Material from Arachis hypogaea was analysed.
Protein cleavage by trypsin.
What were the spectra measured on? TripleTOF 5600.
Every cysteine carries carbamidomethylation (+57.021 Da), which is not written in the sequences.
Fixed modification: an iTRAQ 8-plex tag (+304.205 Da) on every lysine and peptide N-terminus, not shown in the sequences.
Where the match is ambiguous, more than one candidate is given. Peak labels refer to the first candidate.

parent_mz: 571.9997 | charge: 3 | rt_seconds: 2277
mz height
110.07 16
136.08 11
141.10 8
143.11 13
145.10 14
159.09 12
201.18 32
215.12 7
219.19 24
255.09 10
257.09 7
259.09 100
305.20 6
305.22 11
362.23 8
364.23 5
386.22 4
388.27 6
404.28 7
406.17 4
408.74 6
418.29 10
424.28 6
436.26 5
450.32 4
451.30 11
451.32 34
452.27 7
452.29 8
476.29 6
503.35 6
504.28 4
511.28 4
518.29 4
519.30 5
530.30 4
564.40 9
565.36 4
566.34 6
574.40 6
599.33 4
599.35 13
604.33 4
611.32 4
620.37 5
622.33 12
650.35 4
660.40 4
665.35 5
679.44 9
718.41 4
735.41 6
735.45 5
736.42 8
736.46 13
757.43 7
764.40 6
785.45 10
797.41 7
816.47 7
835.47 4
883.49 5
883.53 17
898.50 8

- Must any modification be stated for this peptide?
  Negative.

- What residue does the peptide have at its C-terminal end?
  That is lysine (K).

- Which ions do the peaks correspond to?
  451.32 y1 +K | 566.34 y2 +D | 679.44 y3 +L | 816.47 y4 +H | 408.74 y4²⁺ | 452.29 b1 +F | 599.35 b2 +F | 898.50 b4 +WI | 518.29 b5²⁺ +H | 424.28 a1 | 757.43 a3 | 110.07 H immonium | 159.09 W immonium

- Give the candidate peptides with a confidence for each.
  #1 FFWIHLDK [0.99]

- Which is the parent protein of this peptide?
  4-(cytidine 5'-diphospho)-2-C-methyl-D-erythritol kinase (Ahy_A08g037851, A0A445BS37), residues 170 to 177; number of other genes with the same peptide: 1.

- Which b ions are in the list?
  b1, b2, b4 and b5.

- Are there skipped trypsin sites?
  Zero missed sites.

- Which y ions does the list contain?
  y1, y2, y3 and y4.